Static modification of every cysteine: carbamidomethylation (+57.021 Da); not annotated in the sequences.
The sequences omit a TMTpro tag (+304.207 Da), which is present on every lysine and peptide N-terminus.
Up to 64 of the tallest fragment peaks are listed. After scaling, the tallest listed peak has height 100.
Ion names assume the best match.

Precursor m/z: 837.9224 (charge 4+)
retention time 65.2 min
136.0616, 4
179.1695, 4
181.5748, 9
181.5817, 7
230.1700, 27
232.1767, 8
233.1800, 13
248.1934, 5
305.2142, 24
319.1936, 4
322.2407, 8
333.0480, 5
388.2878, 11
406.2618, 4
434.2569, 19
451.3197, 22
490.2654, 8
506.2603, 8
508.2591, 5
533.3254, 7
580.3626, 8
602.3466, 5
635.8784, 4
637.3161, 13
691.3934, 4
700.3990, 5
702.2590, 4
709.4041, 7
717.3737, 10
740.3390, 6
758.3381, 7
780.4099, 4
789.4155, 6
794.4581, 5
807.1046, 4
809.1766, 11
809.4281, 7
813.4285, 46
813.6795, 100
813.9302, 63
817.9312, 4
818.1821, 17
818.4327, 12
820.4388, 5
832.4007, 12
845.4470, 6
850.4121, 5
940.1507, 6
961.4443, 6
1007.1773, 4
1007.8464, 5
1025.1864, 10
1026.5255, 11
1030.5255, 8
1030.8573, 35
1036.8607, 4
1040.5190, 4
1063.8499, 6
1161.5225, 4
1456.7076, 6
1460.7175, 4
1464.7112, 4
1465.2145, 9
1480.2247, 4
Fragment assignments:
- 451.3197: y(1) +K
- 580.3626: y(2) +E
- 709.4041: y(3) +E
- 635.8784: y(5)^2 +KE
- 700.3990: y(6)^2 +E
- 807.1046: y(12)^3
- 845.4470: y(13)^3 +D
- 434.2569: b(1) +E
- 533.3254: b(2) +V
- 691.3934: y(3)-H2O
- 820.4388: y(4)-H2O
- 602.3466: b(3)-H3PO4
- 717.3737: b(4)-H3PO4
- 832.4007: b(5)-H3PO4
- 961.4443: b(6)-H3PO4
- 1161.5225: b(8)-H3PO4
- 406.2618: a(1)
- 813.4285: precursor-H3PO4^4
- 305.2142: whole tag
- 813.6795: precursor-H3PO4^4 isotope
- 813.9302: precursor-H3PO4^4 2nd isotope
Sequence: EVS(ph)DDEAEEKEEKEEEK (0.99)
Modifications: phosphorylation on S3
Error: -1.4 ppm
Intensity explained: 51%
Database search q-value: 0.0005
Protein: Heat shock protein HSP 90-alpha (Hsp90aa1, P07901)
Location: 229-245
Taxon: Mus musculus
Observed mass: 3347.660 Da
Stretches of unproven order: S3-D4, E6-E11, K13-E14

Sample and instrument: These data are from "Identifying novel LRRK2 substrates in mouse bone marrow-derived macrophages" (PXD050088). The sample material stems from Mus musculus. Digestion: trypsin. Mass spectrometer Orbitrap Eclipse, fragmentation HCD.